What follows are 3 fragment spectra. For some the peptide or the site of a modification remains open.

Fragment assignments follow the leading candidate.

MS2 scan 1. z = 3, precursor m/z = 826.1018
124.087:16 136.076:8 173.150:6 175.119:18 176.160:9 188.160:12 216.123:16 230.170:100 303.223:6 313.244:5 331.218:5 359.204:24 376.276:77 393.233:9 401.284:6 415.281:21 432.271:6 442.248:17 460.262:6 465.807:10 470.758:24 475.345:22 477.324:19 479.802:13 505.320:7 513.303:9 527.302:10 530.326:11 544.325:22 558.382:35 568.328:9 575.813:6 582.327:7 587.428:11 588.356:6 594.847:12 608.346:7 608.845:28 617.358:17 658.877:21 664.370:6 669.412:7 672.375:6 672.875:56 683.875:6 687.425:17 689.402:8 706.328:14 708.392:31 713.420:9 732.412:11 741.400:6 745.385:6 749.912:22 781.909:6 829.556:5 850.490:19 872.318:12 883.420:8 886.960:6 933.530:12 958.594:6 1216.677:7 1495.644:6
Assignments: y1 +K[TMT6plex] at 376.28; y2 +V at 475.35; b1 +[TMT6plex]-K[TMT6plex] at 587.43; b3 +LE at 829.56; b3 2+ at 415.28; b4 +E at 958.59; b4 2+ at 479.80; b5 2+ +E at 544.33; b6 +E at 1216.68; b6 2+ at 608.85; b7 2+ +Q at 672.88; b8 2+ +A at 708.39; b9 2+ +M[Oxidation] at 781.91; y3-CH4SO at 558.38; y4-CH4SO at 687.43; y5-CH4SO at 850.49; Y immonium at 136.08; intact tag at 230.17
Proposed peptides:
* [TMT6plex]-K[TMT6plex]LEEEEQAM[Oxidation]YEM[Oxidation]VK[TMT6plex] (confidence 99%)
PTMs: a TMT 6/10/11-plex tag on the N-terminus, a TMT 6/10/11-plex tag on K1, oxidation on M9, oxidation on M12 and a TMT 6/10/11-plex tag on K14
Elemental formula: C99[13C]12H181N20[15N]3O35S2
Theoretical neutral mass: 2475.2845 Da
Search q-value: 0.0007
Stretches of unproven order: L2-E3, Y10-M12

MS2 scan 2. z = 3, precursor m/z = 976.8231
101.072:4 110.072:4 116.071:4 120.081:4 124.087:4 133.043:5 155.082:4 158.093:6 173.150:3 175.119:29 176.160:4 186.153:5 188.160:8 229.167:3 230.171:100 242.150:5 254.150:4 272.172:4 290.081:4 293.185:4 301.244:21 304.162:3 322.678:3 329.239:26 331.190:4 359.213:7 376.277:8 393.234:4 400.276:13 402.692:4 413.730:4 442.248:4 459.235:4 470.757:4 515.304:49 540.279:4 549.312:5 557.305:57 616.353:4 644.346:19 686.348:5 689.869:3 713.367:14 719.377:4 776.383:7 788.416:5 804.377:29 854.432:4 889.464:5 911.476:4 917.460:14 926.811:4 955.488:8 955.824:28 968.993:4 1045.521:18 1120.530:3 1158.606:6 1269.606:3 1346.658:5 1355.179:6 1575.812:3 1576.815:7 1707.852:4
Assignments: y1 +R at 175.12; y2 +E at 304.16; y5 +PGV at 557.31; y6 +E at 686.35; y10 2+ at 689.87; b1 +[TMT6plex]-V at 329.24; b2 +A at 400.28; b3 +D at 515.30; b4 +E at 644.35; b5 +C[Carbamidomethyl] at 804.38; b6 +I at 917.46; b7 +Q at 1045.52; b8 +I at 1158.61; b10 +MG at 1346.66; y1-NH3 at 158.09; y5-NH3 at 540.28; y13-CH4SO at 1575.81; a1 at 301.24; a4 at 616.35; a5 at 776.38; a6 at 889.46; p-CH4SO 3+ at 955.49; internal-PG at 155.08; internal-IQ at 242.15; internal-PGV at 254.15; internal-EC[Carbamidomethyl] at 290.08; Q immonium at 101.07; F immonium at 120.08; C(cam) immonium at 133.04; intact tag at 230.17
Proposed peptides:
* [TMT6plex]-VADEC[Carbamidomethyl]IQIMGGM[Oxidation]GFMK[TMT6plex]EPGVER (confidence 60%)
* [TMT6plex]-VADEC[Carbamidomethyl]IQIM[Oxidation]GGMGFMK[TMT6plex]EPGVER (confidence 20%)
* [TMT6plex]-VADEC[Carbamidomethyl]IQIMGGMGFM[Oxidation]K[TMT6plex]EPGVER (confidence 15%)

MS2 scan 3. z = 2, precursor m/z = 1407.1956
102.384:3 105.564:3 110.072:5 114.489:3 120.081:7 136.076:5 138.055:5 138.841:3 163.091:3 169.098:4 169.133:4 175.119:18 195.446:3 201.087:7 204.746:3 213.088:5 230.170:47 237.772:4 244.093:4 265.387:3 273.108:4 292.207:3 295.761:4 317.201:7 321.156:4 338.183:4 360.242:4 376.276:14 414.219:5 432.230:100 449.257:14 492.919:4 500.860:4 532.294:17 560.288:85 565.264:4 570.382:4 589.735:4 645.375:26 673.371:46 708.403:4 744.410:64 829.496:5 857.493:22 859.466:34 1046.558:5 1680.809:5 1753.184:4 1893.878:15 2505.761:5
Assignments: y1 +R at 175.12; y2 +Y at 338.18; y6 at 708.40; b1 +[TMT6plex]-S at 317.20; b2 +D at 432.23; b3 +Q at 560.29; b4 +I at 673.37; b5 +A at 744.41; b6 +L at 857.49; y2-NH3 at 321.16; y15-CH4SO at 1680.81; b2-H2O at 414.22; a3 at 532.29; a4 at 645.38; a6 at 829.50; internal-PD at 213.09; internal-DQ at 244.09; F immonium at 120.08; Y immonium at 136.08; intact tag at 230.17
Proposed peptides:
* [TMT6plex]-SDQIALPDFNAGAM[Oxidation]ENWGLVTYR (confidence 90%)
PTMs: a TMT 6/10/11-plex tag on the N-terminus and oxidation on M14
Elemental formula: C122[13C]4H190N31[15N]O39S
Theoretical neutral mass: 2812.3693 Da
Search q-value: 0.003
Stretches of unproven order: P7-W17, G18-T21

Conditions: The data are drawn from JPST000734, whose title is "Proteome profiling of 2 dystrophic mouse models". Sampled organism(s): Mus musculus. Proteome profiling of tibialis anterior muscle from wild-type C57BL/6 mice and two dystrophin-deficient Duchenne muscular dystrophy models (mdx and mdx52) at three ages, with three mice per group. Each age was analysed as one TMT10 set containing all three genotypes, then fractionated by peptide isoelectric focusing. Protein cleavage by trypsin. For these measurements the instrument was Q Exactive and fragmentation was done by HCD.